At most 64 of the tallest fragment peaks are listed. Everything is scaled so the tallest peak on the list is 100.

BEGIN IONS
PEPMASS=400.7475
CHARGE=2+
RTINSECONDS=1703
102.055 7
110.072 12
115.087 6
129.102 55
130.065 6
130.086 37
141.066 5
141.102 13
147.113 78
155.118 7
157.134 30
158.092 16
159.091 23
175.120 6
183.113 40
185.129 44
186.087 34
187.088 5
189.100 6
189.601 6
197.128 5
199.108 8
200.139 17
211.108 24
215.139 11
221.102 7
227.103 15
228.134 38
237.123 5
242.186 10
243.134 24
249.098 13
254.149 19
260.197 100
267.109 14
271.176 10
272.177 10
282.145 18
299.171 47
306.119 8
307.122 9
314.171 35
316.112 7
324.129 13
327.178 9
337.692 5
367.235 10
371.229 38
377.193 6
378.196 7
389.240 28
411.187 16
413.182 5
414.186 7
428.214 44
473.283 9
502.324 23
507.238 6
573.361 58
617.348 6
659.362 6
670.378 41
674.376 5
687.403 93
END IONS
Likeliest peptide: INALELK
Confidence in the match: strong, 90%
Calculated monoisotopic mass: 799.4804 Da
Cleavages seen: 6 of 6
Measured neutral mass: 799.480 Da
Annotation: y1 at 147.113 | y2 at 260.197 | y3 at 389.240 | y4 at 502.324 | y5 at 573.361 | y6 at 687.403 | b2 at 228.134 | b3 at 299.171 | y1-H2O at 129.102 | y1-NH3 at 130.086 | y2-H2O at 242.186 | y3-H2O at 371.229 | y6-NH3 at 670.378 | b2-NH3 at 211.108 | b3-NH3 at 282.145 | a2 at 200.139 | a3 at 271.176 | int. AL-CO at 157.134 | int. NA-CO at 158.092 | int. AL at 185.129 | int. NA at 186.087 | int. LE-CO at 215.139 | int. LE at 243.134 | int. ALE at 314.171 | int. NALE at 428.214 | Imm-E at 102.055

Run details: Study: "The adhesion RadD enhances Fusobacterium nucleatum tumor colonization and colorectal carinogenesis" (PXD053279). Species of origin: Homo sapiens. Cleaved with trypsin. Fragmentation by HCD; spectra measured on Q Exactive HF.